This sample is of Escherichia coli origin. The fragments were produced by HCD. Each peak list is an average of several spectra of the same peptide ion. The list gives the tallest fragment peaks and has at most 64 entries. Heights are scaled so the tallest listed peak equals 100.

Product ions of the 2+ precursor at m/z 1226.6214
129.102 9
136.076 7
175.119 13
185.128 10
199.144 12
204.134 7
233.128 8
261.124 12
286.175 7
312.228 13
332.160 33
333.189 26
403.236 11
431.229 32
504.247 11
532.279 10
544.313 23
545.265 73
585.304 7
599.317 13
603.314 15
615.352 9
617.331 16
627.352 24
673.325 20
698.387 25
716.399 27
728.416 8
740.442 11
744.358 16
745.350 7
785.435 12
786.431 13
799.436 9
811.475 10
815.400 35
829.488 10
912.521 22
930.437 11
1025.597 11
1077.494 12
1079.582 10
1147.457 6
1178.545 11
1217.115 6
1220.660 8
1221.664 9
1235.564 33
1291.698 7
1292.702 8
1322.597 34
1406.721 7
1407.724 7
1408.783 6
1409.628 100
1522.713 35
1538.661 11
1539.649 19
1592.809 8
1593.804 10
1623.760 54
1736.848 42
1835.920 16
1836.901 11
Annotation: y1 175.119 | y3 333.189 | y5 545.265 | y6 673.325 | y7 744.358 | y8 815.400 | y9 930.437 | y10 1077.494 | y11 1178.545 | y12 1235.564 | y13 1322.597 | y14 1409.628 | y15 1522.713 | y16 1623.760 | y17 1736.848 | y18 1835.920 | b2 185.128 | b3 286.175 | b6 617.331 | b7 716.399 | b8 829.488 | b6-H2O 599.317 | b7-H2O 698.387 | b8-H2O 811.475 | b9-H2O 912.521 | b10-H2O 1025.597 | internal PY-CO 233.128 | internal PY 261.124 | internal PYA 332.160 | internal PYAV 431.229 | internal PYAVL 544.313 | imm(Y) 136.076 | y7 M+1 745.350 | y18 M+1 1836.901
Sequence: IATPYAVLTISSGTFDAAQPDASR [0.99]
Formula: C108H170N28O37
Monoisotopic mass: 2451.2282 Da
Species: Escherichia coli
Order taken from the database: I1-A2, P4-A6, P20-D21, A22-S23